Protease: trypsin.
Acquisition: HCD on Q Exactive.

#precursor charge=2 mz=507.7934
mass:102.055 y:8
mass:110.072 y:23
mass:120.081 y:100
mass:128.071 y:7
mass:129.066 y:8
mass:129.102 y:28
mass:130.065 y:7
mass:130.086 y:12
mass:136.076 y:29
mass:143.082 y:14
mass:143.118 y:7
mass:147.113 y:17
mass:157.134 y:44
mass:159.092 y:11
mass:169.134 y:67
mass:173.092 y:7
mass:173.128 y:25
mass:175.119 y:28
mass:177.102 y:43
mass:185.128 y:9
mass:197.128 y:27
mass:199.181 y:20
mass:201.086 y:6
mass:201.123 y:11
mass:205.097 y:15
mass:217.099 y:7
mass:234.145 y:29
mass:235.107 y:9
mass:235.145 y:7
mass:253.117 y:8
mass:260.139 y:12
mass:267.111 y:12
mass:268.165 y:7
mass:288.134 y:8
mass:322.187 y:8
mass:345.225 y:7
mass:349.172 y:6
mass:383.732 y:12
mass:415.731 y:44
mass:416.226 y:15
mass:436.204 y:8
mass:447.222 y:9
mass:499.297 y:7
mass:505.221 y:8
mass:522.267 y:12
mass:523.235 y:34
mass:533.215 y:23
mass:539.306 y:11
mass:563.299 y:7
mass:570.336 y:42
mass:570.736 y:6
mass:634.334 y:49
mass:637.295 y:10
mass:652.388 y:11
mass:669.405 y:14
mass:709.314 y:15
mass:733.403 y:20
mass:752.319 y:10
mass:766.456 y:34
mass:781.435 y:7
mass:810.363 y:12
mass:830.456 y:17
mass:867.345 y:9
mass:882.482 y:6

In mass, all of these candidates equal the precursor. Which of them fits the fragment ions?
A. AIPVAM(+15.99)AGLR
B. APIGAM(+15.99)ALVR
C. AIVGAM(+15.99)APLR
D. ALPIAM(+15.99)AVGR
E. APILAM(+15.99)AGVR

AIPVAM(+15.99)AGLR (A). Matched b and y ions: 8 for A, 2 for B, 4 for C, 5 for D and 2 for E.

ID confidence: 99%
Ions assigned: 634.33 y6; 157.13 a2; 415.73 y8++; 570.34 y6-CH4SO; 766.46 y8-CH4SO; 175.12 y1; 733.40 y7; 830.46 y8; 669.41 y7-CH4SO; 383.73 y8-CH4SO++; 185.13 b2; 345.23 y3; 499.30 y5-CH4SO; 563.30 y5